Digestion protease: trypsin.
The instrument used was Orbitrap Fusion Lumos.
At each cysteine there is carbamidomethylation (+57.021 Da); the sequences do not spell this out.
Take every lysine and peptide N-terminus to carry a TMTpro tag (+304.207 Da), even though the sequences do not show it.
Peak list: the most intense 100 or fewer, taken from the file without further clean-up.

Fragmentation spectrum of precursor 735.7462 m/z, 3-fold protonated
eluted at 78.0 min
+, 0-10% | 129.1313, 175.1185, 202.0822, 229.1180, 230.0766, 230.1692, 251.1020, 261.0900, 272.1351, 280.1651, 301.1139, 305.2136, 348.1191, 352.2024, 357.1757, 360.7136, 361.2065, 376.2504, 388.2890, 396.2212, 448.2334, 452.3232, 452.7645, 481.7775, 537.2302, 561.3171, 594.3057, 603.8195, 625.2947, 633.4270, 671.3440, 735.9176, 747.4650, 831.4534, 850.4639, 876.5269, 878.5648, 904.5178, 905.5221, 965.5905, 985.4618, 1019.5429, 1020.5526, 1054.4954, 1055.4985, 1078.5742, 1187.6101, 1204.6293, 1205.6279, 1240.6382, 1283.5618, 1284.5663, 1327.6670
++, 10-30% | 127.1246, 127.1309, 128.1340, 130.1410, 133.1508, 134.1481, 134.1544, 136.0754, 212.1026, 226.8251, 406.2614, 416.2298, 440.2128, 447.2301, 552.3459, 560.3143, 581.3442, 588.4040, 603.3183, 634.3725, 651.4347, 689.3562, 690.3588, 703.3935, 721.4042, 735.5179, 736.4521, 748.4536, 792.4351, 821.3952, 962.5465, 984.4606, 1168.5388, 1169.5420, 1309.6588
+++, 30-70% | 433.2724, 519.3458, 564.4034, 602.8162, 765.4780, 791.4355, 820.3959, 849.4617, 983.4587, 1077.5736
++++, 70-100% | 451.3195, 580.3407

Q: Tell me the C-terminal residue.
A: Lysine, written K.

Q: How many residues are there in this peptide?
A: A total of 14 residues.

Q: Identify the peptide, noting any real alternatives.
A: {"TIN(deam)SQLDYSLNSLK": "99%"}

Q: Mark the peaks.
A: 451.3195: y1, 849.4617: b5, 1077.5736: b7, 564.4034: y2, 519.3458: b2, 765.4780: y4, 651.4347: y3, 136.0754: Imm-Y, 634.3725: b3, 133.1508: reporter ion, 721.4042: b4, 130.1410: reporter ion, 127.1246: reporter ion, 406.2614: b1, 134.1481: reporter ion, 134.1544: reporter ion, 962.5465: b6, 127.1309: reporter ion, 703.3935: b4-H2O, 1309.6588: b9-H2O, 748.4536: y4-NH3, 128.1340: reporter ion, 305.2136: whole tag, 452.3232: y1 13C, 831.4534: b5-H2O, 1078.5742: b7 13C, 965.5905: y6, 878.5648: y5, 251.1020: int YS, 129.1313: reporter ion, 850.4639: b5 13C, 1240.6382: b8, 229.1180: int IN(deam), 357.1757: int QLD, 633.4270: y3-H2O, 747.4650: y4-H2O, 202.0822: int NS, 1327.6670: b9

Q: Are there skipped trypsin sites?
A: The peptide contains none.